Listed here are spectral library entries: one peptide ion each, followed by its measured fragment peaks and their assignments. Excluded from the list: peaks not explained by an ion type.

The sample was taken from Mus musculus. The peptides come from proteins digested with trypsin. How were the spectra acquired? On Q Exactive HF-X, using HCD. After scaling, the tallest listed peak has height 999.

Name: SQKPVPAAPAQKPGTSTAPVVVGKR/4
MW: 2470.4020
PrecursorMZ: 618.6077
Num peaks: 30
172.107 74 y3-NH3^2
175.119 392 y1
197.129 262 int(PV)
200.103 77 int(AQ)
216.098 319 b2
240.134 436 int(PAA)
297.157 208 int(PAQ)
360.235 315 y3
377.750 543 y7^2
390.224 116 b8^2
425.252 177 int(PAQK)
459.303 383 y4
540.319 231 b5
558.373 571 y5
564.999 132 y17^3
565.333 153 y17^3 13C
634.872 239 y13^2
644.706 270 y20^3
708.410 194 b7
754.494 999 y7
779.444 457 b8
846.994 514 y17^2
859.468 195 b18^2
882.519 132 y18^2
918.029 67 y19^2
966.562 243 y20^2
1013.601 56 y10
1075.601 71 b11
1171.675 34 y12
1268.735 347 y13
Estimated confidence: 0.99